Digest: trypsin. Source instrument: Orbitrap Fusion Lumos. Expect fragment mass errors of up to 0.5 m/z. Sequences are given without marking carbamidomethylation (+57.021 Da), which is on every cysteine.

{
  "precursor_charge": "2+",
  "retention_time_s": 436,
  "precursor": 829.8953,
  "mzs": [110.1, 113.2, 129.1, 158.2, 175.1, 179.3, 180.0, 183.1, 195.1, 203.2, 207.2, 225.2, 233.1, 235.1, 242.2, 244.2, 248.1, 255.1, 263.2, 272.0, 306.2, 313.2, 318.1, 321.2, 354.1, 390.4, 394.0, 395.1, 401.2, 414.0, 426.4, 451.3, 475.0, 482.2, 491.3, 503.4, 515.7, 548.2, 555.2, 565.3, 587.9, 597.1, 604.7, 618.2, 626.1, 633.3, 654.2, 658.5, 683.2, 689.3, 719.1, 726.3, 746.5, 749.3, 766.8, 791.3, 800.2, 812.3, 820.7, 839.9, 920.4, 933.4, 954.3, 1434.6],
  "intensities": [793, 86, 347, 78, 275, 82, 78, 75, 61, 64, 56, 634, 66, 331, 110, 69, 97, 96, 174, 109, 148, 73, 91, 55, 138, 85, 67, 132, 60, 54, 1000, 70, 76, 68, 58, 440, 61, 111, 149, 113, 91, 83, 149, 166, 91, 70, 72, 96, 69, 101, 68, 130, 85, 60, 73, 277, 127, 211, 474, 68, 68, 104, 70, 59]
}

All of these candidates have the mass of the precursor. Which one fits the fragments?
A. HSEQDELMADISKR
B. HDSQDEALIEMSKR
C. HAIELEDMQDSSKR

A, namely HSEQDELMADISKR. Compare the matched b and y ions: 13 for A, 2 for B and 7 for C.

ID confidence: 0.99
Marked peaks: 225.2 -> b2, 503.4 -> y4, 175.1 -> y1, 618.2 -> y5, 354.1 -> b3, 726.3 -> b6, 933.4 -> y8, 689.3 -> y6, 390.4 -> y3, 597.1 -> b5, 158.2 -> y1-NH3, 482.2 -> b4, 1434.6 -> y12, 207.2 -> b2-H2O